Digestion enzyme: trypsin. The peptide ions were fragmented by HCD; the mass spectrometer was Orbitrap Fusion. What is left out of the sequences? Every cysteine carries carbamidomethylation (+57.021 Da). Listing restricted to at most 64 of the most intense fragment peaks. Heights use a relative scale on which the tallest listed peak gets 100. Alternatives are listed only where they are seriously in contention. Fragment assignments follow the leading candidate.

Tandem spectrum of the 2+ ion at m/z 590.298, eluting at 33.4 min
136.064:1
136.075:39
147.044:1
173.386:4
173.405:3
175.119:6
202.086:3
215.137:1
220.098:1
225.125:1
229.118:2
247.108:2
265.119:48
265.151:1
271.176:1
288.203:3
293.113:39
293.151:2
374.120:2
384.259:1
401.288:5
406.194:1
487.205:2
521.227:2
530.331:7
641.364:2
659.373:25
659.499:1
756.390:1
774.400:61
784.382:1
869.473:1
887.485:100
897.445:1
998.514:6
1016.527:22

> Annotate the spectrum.
887.485	y7
774.400	y6
265.119	a2
293.113	b2
136.075	immonium Y
659.373	y5
1016.527	y8
530.331	y4
998.514	y8-H2O
175.119	y1
401.288	y3
288.203	y2
487.205	int EIDE
374.120	int DEE
641.364	y5-H2O
229.118	int ID
521.227	b4
869.473	y7-H2O
384.259	y3-NH3
406.194	b3
271.176	y2-NH3
756.390	y6-H2O

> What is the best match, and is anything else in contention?
YEIDEEILR
Assignment confidence: 0.99
Also possible: none

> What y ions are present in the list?
y1, y2, y3, y4, y5, y6, y7 and y8.

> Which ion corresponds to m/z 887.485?
Identity of m/z 887.485: y7 - the last 7 residues (IDEEILR), charge 1+.